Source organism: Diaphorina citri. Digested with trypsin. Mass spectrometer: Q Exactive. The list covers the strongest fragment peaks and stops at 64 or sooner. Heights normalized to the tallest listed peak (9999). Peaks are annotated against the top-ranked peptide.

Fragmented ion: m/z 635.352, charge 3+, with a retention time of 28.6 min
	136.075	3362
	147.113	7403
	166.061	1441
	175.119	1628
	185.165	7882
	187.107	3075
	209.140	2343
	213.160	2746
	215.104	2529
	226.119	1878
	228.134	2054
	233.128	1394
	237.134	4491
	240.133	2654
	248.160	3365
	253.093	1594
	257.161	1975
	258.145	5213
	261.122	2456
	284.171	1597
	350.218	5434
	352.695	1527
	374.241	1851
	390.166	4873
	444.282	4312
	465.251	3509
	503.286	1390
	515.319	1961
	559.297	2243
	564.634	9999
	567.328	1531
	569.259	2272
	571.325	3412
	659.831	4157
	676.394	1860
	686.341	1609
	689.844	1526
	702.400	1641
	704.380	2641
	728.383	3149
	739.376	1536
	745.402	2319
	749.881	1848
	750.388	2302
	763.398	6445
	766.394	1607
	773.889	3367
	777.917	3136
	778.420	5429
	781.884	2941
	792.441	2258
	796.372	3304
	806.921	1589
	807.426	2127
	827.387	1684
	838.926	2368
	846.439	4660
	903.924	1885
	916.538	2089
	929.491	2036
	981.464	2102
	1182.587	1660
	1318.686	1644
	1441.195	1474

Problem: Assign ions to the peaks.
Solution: 564.634 y14+++, 185.165 a2+, 147.113 y1+, 763.398 y6+, 350.218 b3+, 778.420 y13++ iso1, 258.145 y2-NH3+, 390.166 internal PYE, 846.439 y14++, 571.325 b10++, 136.075 Y immonium, 728.383 y12++, 777.917 y13++, 213.160 b2+, 807.426 b14-NH3++ iso1, 916.538 b8+, 257.161 y2-H2O+, 374.241 y3+, 702.400 b6-H2O+, 806.921 b14-NH3++, 503.286 y4+

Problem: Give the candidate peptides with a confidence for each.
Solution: IVHVDRPVPQPYEVQK (confidence 0.99)